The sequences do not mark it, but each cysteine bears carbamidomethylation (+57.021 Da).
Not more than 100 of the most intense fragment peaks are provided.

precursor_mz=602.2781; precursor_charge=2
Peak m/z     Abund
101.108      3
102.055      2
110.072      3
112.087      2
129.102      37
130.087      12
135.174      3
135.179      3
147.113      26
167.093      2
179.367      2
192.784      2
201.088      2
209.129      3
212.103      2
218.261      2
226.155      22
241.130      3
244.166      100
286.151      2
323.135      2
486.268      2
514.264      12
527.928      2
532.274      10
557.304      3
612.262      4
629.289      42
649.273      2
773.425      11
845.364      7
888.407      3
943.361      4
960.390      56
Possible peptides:
  REVEN(deam)SEDPK	confident
Calculated monoisotopic mass: 1202.5415 Da; Mass error: +0.1 ppm; Intensity explained: 85%; Backbone bonds with an ion: 6 of 9; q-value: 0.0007; Source protein: Vinculin (Vcl, Q64727); Precursor neutral mass: 1202.542 Da
What each peak is:
101.108: K immonium
102.055: E immonium
112.087: R-NH3 immonium
129.102: y1-H2O
130.087: y1-NH3
147.113: y1
226.155: y2-H2O
244.166: y2
286.151: b2
486.268: a4
514.264: b4
612.262: b5-NH3
629.289: b5
845.364: b7
943.361: b8-NH3
960.390: b8

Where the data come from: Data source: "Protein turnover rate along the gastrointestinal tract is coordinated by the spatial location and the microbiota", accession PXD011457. The sample material stems from Mus musculus. Sample conditions: treatment: germ-free. The protein sample was treated with trypsin for digestion. The technique used to fragment the peptides was HCD.